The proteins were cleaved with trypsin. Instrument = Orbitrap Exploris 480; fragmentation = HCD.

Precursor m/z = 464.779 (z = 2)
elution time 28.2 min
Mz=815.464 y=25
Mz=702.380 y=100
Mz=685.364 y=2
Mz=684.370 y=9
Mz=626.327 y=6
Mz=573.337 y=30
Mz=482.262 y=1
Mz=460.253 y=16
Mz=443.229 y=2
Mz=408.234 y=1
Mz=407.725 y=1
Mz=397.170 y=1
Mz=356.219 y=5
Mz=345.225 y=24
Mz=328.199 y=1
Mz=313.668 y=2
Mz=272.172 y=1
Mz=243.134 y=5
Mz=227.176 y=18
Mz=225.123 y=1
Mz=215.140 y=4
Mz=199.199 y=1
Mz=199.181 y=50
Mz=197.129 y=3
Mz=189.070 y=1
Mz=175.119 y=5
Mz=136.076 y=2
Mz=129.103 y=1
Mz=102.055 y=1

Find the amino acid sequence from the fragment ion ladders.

The neutral mass is 927.543 Da for the 2+ precursor at m/z 464.779.

y ladder (C-terminus first), start = water + proton (19.018):
y1 175.119: +156.101 = R
y3 345.225: +170.106 = a gap (could be A + V, or G + L/I, in either order)
y4 460.253: +115.028 = D
y5 573.337: +113.084 = L/I
y6 702.380: +129.043 = E
y7 815.464: +113.084 = L/I
Last y ion to whole peptide (MH+): 113.09 = L/I

With a proton (1.007) as the starting point, the b ladder from the N-terminus reads:
b2 227.176: +226.169 = possibly L/I + L/I
b3 356.219: +129.043 = E

So far the sequence reads LLELD{170.106}R, with masses in place of the unread parts. Each L may be isoleucine.

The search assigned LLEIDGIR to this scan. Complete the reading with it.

Gap 170.106 -> GI (170.106)
Total: 927.539 Da calculated, 927.543 Da from the precursor.

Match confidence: almost certain, 99%
Matched peaks:
175.119 → y1 +R
345.225 → y3 +GI
460.253 → y4 +D
573.337 → y5 +I
702.380 → y6 +E
815.464 → y7 +L
408.234 → y7^2
227.176 → b2 +LL
356.219 → b3 +E
328.199 → y3-NH3
443.229 → y4-NH3
684.370 → y6-H2O
199.181 → a2
215.140 → int(LE-CO)
225.123 → int(LE-H2O)
243.134 → int(LE)
102.055 → immonium E